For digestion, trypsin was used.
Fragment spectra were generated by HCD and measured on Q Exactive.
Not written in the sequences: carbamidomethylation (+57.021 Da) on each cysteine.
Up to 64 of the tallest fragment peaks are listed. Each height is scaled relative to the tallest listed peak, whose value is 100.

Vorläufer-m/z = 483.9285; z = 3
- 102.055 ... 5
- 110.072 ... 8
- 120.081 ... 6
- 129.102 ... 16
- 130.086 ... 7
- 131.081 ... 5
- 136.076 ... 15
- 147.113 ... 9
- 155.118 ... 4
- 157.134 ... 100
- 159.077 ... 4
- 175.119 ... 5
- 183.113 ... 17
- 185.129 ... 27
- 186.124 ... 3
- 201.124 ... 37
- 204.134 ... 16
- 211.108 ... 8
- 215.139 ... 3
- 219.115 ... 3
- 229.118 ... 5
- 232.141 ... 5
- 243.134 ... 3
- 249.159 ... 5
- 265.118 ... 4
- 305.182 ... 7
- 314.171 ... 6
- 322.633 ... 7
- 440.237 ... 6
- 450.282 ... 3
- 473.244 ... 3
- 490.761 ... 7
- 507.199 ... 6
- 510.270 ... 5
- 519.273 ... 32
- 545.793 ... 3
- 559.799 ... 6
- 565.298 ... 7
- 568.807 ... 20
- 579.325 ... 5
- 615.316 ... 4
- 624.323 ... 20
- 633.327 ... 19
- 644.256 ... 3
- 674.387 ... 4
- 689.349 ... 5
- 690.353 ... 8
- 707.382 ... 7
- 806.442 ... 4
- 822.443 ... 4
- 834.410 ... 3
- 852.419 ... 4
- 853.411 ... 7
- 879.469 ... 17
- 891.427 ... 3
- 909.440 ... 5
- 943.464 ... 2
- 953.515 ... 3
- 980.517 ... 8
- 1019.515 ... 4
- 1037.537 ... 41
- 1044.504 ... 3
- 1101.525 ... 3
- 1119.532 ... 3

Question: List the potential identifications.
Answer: AIEVGTGTRPYTGK
Conf.: 99%

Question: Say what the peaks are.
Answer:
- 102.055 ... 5 imm. E
- 110.072 ... 8 none
- 120.081 ... 6 none
- 129.102 ... 16 y1-H2O
- 130.086 ... 7 y1-NH3
- 131.081 ... 5 int(GT-CO)
- 136.076 ... 15 imm. Y
- 147.113 ... 9 y1
- 155.118 ... 4 none
- 157.134 ... 100 a2
- 159.077 ... 4 int(GT)
- 175.119 ... 5 none
- 183.113 ... 17 none
- 185.129 ... 27 b2
- 186.124 ... 3 y2-H2O
- 201.124 ... 37 int(EV-CO)
- 204.134 ... 16 y2
- 211.108 ... 8 int(EV-H2O)
- 215.139 ... 3 int(IE-CO)
- 219.115 ... 3 none
- 229.118 ... 5 int(EV)
- 232.141 ... 5 none
- 243.134 ... 3 int(IE)
- 249.159 ... 5 none
- 265.118 ... 4 int(YT)
- 305.182 ... 7 y3
- 314.171 ... 6 b3
- 322.633 ... 7 none
- 440.237 ... 6 y8²⁺
- 450.282 ... 3 none
- 473.244 ... 3 none
- 490.761 ... 7 y9²⁺
- 507.199 ... 6 none
- 510.270 ... 5 y10-H2O²⁺
- 519.273 ... 32 y10²⁺
- 545.793 ... 3 none
- 559.799 ... 6 y11-H2O²⁺
- 565.298 ... 7 y5
- 568.807 ... 20 y11²⁺
- 579.325 ... 5 none
- 615.316 ... 4 b12-NH3²⁺
- 624.323 ... 20 y12-H2O²⁺
- 633.327 ... 19 y12²⁺
- 644.256 ... 3 none
- 674.387 ... 4 none
- 689.349 ... 5 none
- 690.353 ... 8 none
- 707.382 ... 7 none
- 806.442 ... 4 none
- 822.443 ... 4 y7
- 834.410 ... 3 none
- 852.419 ... 4 none
- 853.411 ... 7 none
- 879.469 ... 17 y8
- 891.427 ... 3 none
- 909.440 ... 5 none
- 943.464 ... 2 none
- 953.515 ... 3 none
- 980.517 ... 8 y9
- 1019.515 ... 4 none
- 1037.537 ... 41 y10
- 1044.504 ... 3 none
- 1101.525 ... 3 none
- 1119.532 ... 3 none

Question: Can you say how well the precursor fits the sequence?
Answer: By calculation the m/z is 483.9281, which means an error of +0.9 ppm.

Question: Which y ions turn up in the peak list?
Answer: y1, y2, y3, y5, y7, y8, y9, y10, y11 and y12.

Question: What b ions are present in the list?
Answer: b2 and b3.

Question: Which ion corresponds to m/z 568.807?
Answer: Ion y11²⁺ is the peak at m/z 568.807: the last 11 residues (VGTGTRPYTGK), charge 2+.